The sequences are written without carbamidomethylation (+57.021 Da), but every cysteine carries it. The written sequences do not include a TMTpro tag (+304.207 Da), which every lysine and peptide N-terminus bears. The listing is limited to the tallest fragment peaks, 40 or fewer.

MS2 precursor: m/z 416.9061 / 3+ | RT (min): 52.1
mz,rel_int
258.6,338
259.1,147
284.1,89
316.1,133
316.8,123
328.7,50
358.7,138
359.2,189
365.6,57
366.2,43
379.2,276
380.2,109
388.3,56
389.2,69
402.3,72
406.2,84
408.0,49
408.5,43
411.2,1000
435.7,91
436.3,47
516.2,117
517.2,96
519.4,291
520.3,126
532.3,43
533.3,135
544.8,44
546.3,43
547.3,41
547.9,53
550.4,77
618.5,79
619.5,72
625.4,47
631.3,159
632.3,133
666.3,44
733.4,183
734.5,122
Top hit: TLVDHGFR, secure, 99%
Mods: only the fixed ones
Chemical formula: C50[13C]7H90N14[15N]2O15
Calculated monoisotopic mass: 1247.6947 Da
Error: +1.4 ppm
Bonds covered: 5 of 7
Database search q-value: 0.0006
Fragment annotation: 258.6 (y4^2) | 316.1 (y5^2) | 365.6 (y6^2) | 379.2 (y3) | 406.2 (b1) | 411.2 (prec-H2O^3) | 435.7 (b5^2) | 516.2 (y4) | 519.4 (b2) | 520.3 (b2 13C) | 618.5 (b3) | 631.3 (y5) | 733.4 (b4)

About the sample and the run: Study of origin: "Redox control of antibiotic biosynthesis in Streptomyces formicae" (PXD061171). organism=Streptomyces formicae. Experimental condition: material: whole-cell biomass; medium: SFM agar; time: 5 days growth. The sample was digested using trypsin. The mass spectrometer used was Orbitrap Eclipse, with CID as the fragmentation method. Fragment tolerance: 0.5 m/z.